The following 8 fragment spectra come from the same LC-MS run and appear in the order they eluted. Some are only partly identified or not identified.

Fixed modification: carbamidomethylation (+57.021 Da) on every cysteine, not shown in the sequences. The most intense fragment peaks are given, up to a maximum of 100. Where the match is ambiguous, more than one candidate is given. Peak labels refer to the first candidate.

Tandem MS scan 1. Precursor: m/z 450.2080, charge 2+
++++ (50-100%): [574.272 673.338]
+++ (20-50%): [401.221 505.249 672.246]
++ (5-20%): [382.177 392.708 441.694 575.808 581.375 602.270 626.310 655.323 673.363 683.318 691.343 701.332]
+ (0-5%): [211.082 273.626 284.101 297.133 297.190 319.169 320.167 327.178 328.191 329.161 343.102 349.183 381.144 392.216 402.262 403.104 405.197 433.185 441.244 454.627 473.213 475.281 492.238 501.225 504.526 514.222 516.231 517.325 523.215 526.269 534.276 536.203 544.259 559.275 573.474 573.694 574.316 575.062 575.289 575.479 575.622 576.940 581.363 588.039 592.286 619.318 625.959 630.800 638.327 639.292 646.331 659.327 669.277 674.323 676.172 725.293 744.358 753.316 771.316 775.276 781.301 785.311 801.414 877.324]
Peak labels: 319.169 (y3), 505.249 (y4), 672.246 (y5), 771.316 (y6), 725.293 (b6), 574.272 (y5-H3PO4), 673.338 (y6-H3PO4), 753.316 (y6-H2O), 297.190 (b3-H3PO4), 401.221 (prec-H3PO4^2), 441.694 (prec-NH3^2)
Candidate peptides:
- KVS(ph)WSGR, likely

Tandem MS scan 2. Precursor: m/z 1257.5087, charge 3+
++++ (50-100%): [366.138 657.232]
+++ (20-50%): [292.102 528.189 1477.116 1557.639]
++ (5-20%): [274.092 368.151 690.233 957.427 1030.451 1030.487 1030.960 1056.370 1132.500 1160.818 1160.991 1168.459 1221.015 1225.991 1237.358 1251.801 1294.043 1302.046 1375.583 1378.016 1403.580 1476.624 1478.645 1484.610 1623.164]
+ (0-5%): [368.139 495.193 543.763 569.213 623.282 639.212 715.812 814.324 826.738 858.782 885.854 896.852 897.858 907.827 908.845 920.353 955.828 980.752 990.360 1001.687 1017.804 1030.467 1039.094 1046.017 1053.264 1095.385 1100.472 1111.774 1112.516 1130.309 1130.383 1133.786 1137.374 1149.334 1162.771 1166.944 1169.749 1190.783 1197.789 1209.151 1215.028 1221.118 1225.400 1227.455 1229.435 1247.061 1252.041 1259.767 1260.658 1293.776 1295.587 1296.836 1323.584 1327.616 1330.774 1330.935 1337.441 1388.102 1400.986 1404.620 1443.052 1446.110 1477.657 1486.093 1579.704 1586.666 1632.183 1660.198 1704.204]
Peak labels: none
Candidate peptides: not identified

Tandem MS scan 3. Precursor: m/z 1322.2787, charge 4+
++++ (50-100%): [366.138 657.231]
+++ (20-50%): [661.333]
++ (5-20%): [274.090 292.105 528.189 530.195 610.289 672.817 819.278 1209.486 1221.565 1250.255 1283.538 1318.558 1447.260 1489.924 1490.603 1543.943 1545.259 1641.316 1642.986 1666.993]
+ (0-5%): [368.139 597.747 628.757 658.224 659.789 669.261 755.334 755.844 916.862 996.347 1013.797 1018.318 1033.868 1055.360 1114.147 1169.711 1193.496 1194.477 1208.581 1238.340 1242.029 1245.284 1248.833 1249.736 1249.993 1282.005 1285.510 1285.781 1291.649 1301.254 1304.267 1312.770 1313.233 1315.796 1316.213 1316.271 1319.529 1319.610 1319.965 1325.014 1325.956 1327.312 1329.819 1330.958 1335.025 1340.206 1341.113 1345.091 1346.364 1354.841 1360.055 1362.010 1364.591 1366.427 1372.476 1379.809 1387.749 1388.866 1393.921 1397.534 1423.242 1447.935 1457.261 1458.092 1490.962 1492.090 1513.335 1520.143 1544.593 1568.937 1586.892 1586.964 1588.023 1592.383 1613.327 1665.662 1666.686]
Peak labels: none
Candidate peptides: unassigned

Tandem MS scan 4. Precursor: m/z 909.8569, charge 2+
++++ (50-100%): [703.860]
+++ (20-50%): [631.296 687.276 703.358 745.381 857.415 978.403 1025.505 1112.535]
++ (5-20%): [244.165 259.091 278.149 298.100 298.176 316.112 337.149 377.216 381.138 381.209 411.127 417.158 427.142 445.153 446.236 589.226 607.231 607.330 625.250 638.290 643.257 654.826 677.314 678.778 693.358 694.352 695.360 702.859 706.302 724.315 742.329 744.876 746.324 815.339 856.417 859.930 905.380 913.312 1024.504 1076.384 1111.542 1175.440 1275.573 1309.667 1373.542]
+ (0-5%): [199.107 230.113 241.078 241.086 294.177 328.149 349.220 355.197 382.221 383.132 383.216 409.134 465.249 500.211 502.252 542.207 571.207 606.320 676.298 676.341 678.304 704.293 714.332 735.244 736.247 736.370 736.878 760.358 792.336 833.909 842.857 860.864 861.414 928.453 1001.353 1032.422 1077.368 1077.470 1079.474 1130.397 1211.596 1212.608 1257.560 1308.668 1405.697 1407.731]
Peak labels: none
Candidate peptides: no peptide assigned

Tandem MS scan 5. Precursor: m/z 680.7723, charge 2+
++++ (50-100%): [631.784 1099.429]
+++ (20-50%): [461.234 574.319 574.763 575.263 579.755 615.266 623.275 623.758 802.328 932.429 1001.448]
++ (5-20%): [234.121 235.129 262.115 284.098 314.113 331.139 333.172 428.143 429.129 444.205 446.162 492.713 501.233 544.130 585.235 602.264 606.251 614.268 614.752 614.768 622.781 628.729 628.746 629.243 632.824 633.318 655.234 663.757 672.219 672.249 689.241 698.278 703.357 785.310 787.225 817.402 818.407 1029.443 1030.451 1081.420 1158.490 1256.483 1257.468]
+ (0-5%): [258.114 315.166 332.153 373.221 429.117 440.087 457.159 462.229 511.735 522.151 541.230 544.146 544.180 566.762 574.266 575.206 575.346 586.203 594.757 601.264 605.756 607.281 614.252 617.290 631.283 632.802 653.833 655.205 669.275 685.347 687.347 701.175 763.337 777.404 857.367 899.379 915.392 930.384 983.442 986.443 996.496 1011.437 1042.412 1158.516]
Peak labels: none
Candidate peptides: no peptide assigned

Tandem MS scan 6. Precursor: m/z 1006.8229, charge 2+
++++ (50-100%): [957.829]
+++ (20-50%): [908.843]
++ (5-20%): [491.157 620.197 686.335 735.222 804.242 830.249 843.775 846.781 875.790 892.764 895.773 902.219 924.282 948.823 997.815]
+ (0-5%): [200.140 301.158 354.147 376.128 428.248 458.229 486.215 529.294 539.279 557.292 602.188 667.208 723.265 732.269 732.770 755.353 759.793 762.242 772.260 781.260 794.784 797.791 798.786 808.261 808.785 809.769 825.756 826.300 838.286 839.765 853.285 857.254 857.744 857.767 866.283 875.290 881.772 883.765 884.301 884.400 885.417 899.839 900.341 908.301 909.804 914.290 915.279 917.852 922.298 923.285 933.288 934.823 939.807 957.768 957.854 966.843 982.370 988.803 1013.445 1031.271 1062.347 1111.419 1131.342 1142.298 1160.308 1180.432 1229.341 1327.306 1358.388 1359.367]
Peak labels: none
Candidate peptides: unidentified

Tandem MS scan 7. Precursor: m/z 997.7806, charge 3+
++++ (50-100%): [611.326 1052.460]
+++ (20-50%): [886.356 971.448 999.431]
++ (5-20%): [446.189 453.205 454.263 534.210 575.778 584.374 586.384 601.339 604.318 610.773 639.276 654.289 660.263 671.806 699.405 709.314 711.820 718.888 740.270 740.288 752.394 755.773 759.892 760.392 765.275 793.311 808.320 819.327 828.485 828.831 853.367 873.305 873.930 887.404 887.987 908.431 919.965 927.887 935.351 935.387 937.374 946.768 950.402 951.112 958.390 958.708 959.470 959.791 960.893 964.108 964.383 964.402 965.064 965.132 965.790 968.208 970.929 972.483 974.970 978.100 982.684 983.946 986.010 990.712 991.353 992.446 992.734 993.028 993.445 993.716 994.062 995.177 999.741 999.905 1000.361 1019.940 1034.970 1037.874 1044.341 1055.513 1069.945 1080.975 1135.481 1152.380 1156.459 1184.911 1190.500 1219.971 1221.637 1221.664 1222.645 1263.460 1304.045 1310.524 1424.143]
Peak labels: 654.289 (b13^2), 971.448 (b18^2), 970.929 (y17-NH3^2)
Candidate peptides:
- KLSEAESSDSSVSFICDVAYNYFSSAK, toss-up
- TQESGDQDPQEAQKASSATERTQWGQK, long shot

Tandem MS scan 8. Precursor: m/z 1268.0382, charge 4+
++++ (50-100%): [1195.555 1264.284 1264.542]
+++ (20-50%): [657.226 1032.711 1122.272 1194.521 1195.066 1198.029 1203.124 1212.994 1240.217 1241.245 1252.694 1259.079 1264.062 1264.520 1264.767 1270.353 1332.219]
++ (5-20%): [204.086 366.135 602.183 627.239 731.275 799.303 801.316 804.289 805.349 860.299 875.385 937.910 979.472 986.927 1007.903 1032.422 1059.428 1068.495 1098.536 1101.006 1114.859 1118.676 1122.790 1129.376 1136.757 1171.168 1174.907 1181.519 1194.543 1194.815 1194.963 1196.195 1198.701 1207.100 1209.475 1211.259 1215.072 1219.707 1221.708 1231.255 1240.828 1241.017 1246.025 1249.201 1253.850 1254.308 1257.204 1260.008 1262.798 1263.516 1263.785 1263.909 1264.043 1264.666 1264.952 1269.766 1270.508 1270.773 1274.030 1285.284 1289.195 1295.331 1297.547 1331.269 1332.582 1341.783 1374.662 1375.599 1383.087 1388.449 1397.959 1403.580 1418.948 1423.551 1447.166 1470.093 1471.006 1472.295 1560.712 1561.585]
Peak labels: none
Candidate peptides: unidentified

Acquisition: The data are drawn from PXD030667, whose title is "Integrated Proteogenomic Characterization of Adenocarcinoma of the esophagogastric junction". Sample: Homo sapiens. Digestion of the proteins employed trypsin. Data acquired on autoflex.